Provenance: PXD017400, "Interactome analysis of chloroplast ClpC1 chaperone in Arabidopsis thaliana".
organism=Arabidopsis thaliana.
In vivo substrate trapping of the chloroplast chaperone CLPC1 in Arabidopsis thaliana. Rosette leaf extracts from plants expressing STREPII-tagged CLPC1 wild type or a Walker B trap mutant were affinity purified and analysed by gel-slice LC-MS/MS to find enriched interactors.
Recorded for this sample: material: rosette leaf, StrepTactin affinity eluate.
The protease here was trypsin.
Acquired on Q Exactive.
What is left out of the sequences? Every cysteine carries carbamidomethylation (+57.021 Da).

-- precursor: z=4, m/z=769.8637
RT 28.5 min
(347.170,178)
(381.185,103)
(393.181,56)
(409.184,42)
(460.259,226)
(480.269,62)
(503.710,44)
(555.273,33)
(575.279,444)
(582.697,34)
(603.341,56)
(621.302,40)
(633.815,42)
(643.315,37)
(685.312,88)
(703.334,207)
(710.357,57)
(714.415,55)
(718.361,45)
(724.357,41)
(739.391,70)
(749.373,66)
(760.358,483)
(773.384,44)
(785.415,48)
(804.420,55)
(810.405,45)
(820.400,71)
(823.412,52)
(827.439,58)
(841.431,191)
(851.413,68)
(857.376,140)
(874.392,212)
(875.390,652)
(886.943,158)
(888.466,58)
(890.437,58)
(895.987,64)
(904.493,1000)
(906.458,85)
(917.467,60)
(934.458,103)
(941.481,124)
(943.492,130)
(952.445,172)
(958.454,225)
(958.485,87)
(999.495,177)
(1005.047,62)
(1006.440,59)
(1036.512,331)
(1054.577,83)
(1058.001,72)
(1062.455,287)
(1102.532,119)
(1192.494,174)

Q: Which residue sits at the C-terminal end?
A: Arginine, i.e. R.

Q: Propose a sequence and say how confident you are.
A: GFGFVTFKDEKAMKDAIEGMNGQDLDGR
ID confidence: 90%

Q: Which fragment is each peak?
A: 875.390 is y16++, 760.358 is y7, 575.279 is y5, 1036.512 is b19++, 1062.455 is y10, 460.259 is y4, 874.392 is y8, 703.334 is y6, 347.170 is y3, 999.495 is b9, 886.943 is b16++, 857.376 is y8-NH3, 943.492 is b17++, 934.458 is b17-H2O++, 851.413 is b15++, 409.184 is b4

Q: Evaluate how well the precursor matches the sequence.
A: The calculated value is m/z 769.8680, and the resulting error is -5.6 ppm.

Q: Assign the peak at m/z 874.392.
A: m/z 874.392 is due to y8, that is, the last 8 residues (NGQDLDGR), charge 1+.

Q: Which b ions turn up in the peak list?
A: b4, b9, b15, b16, b17 and b19.